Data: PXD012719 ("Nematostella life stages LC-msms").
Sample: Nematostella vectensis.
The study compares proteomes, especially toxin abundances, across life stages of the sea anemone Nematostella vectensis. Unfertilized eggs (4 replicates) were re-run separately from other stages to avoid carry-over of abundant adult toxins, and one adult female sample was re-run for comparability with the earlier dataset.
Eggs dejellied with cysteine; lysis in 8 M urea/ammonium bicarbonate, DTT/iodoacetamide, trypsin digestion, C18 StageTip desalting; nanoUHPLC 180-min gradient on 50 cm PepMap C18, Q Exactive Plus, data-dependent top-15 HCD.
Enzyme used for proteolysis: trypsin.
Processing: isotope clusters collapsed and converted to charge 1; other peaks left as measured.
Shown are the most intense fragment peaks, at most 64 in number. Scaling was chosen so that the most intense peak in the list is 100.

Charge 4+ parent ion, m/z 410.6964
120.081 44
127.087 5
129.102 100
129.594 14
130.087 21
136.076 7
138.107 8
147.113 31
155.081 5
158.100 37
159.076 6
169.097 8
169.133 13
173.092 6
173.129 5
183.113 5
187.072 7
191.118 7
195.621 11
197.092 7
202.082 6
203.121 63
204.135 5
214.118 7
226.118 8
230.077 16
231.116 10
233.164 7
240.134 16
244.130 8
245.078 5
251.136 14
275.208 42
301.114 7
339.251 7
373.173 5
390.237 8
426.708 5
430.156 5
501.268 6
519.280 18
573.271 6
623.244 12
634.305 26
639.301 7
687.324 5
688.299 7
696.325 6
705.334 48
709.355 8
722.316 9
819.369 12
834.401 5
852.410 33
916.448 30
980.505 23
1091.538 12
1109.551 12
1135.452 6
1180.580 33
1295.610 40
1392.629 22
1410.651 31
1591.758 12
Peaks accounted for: 147.113 -> y1 +K, 275.208 -> y2 +K, 138.107 -> y2++, 390.237 -> y3 +D, 195.621 -> y3++, 519.280 -> y4 +E, 634.305 -> y5 +D, 852.410 -> y7 +FA, 426.708 -> y7++, 980.505 -> y8 +K, 1109.551 -> y9 +E, 1180.580 -> y10 +A, 1295.610 -> y11 +D, 231.116 -> b2 +MV, 129.102 -> y1-H2O, 130.087 -> y1-NH3, 129.594 -> y2-NH3++, 501.268 -> y4-H2O, 251.136 -> y4-H2O++, 687.324 -> y6-H2O, 834.401 -> y7-H2O, 1091.538 -> y9-H2O, 639.301 -> y11-H2O++, 1392.629 -> y12-NH3, 696.325 -> y12-H2O++, 203.121 -> a2, 159.076 -> int DA-CO, 187.072 -> int DA, 202.082 -> int ND-CO, 214.118 -> int VN, 230.077 -> int ND, 244.130 -> int DK, 245.078 -> int DE, 301.114 -> int NDA, 373.173 -> int EDK, 430.156 -> int NDAE, 120.081 -> Imm-F
Candidates: {"MVNDAEKFADEDKK": "very strong, 99%"}
Modified residues: none
Calculated mass: 1638.7559 Da
Backbone bonds with an ion: 11 of 13
Protein: Endoplasmic reticulum chaperone BIP (NEMVEDRAFT_v1g216823, A7SSL5)
Stretches of unproven order: M1-V2, F8-A9